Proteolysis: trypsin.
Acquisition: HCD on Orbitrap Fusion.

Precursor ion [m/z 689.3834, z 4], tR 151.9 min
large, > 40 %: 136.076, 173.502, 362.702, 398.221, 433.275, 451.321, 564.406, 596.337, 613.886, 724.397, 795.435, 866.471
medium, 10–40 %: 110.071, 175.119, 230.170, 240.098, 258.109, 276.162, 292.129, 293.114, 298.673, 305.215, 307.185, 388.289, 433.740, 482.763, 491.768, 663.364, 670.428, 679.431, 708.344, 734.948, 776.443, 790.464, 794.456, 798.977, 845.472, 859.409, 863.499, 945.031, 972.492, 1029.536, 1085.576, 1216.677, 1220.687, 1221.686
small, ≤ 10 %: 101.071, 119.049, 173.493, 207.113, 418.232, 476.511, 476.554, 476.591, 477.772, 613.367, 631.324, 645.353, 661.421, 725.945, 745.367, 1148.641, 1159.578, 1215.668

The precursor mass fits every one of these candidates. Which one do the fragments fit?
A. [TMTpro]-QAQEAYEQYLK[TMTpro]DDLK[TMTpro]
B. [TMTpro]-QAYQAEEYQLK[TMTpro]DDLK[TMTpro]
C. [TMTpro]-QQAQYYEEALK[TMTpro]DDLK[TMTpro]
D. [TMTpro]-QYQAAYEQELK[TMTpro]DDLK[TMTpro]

(D)
The b and y ions that match come to 7 for A, 10 for B, 7 for C and 16 for D.

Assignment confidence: 99%
Annotated peaks: y1 +K[TMTpro] 451.32; y2 +L 564.41; y3 +D 679.43; y4 +D 794.46; y5++ +K[TMTpro] 613.89; y6++ +L 670.43; y7++ +E 734.95; y8++ +Q 798.98; y9++ +E 863.50; y10++ +Y 945.03; b1 +[TMTpro]-Q 433.28; b2 +Y 596.34; b3 +Q 724.40; b4 +A 795.44; b5 +A 866.47; b6 +Y 1029.54; y3-H2O 661.42; y4-H2O 776.44; y7-H2O++ 725.95; y8-NH3++ 790.46; internal-EQ-H2O 240.10; internal-EQ 258.11; internal-YQ 292.13; internal-YE 293.11; internal-K[TMTpro]DD 663.36; Imm-Q 101.07; Imm-Y 136.08; cleaved tag 305.22
Probable co-eluting peptide: [TMTpro]-NPEISHLLNNPDIMR, charge 3, m/z 689.70; its peaks: y1 175.12; y5 631.32; b3 645.35; y6 745.37; b5 845.47; y7 859.41; y8 972.49; y9 1085.58